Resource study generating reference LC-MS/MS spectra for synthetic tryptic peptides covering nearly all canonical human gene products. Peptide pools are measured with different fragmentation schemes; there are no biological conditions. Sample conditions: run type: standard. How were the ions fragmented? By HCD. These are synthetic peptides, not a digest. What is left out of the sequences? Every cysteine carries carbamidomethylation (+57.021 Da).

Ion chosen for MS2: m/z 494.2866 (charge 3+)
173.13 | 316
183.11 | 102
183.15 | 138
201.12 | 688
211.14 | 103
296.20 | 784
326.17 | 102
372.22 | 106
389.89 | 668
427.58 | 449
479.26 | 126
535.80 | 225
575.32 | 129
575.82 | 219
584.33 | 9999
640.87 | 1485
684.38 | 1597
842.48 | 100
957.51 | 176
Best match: ISIPLDSNLRPQK (confident, 99%)
Formula: C65H113N19O20
Calculated monoisotopic mass: 1479.8409 Da
Mass error: -2.0 ppm
Matched intensity: 100%
Bonds covered: 7 of 12
Precursor neutral mass: 1479.838 Da
Order taken from the database: S7-R10, P11-K13
Fragment matches: 173.13 is a2; 183.11 is b2-H2O; 183.15 is int IP-CO; 201.12 is b2; 211.14 is int IP; 296.20 is b3-H2O; 326.17 is int PLD; 372.22 is y3; 389.89 is y10+++; 427.58 is y11+++; 479.26 is y8++; 535.80 is y9++; 575.32 is y10-H2O++; 575.82 is y10-NH3++; 584.33 is y10++; 640.87 is y11++; 684.38 is y12++; 842.48 is y7; 957.51 is y8